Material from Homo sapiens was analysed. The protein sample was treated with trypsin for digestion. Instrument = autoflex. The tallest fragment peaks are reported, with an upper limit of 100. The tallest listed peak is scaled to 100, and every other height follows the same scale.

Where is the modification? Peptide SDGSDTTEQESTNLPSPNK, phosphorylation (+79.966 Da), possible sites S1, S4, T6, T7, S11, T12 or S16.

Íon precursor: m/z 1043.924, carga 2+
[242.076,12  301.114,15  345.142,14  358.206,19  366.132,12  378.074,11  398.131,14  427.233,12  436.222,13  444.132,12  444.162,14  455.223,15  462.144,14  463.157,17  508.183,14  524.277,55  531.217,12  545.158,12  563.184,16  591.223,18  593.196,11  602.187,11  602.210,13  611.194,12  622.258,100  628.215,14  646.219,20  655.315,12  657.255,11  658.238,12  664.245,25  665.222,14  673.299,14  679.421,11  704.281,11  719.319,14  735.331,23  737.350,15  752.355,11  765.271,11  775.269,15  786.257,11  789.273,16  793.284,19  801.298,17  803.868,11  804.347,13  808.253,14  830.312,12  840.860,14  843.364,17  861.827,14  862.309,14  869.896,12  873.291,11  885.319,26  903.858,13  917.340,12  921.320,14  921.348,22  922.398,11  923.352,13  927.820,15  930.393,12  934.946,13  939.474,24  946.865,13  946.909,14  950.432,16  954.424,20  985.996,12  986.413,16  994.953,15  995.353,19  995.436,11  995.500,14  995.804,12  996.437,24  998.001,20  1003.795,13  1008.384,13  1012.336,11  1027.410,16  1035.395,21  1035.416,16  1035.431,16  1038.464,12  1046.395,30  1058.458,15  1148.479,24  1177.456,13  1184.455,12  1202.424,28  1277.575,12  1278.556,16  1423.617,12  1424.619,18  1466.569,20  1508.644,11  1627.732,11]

S16 accounts for y5 at 622.258 and y6 at 735.331, which T12 cannot do. The observation of y5 at 622.258, y6 at 735.331 and y8 at 950.432 is consistent with S16 and inconsistent with S11. The observation of y5 at 622.258, b7 at 664.245 and y6 at 735.331 is consistent with S16 and inconsistent with T7. site: S16 | peptide: SDGSDTTEQESTNLPS[Phospho]PNK.

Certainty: almost certain
Fragment annotation:
y5	622.258
y5-H3PO4	524.277
b7	664.245
y9-H3PO4	939.474
y10-H2O	1148.479
y6	735.331
b9	921.348
b7-H2O	646.219
y3	358.206
b8	793.284
y12 isotope	1424.619
b6	563.184
y8	950.432
parent-NH3++	1035.416
b8-H2O	775.269
parent-H3PO4++	994.953
int QES	345.142
b5	462.144
y4-NH3	508.183
y14-H2O++	804.347
b3-H2O	242.076
y12	1423.617
y4-H3PO4	427.233
b5-H2O	444.132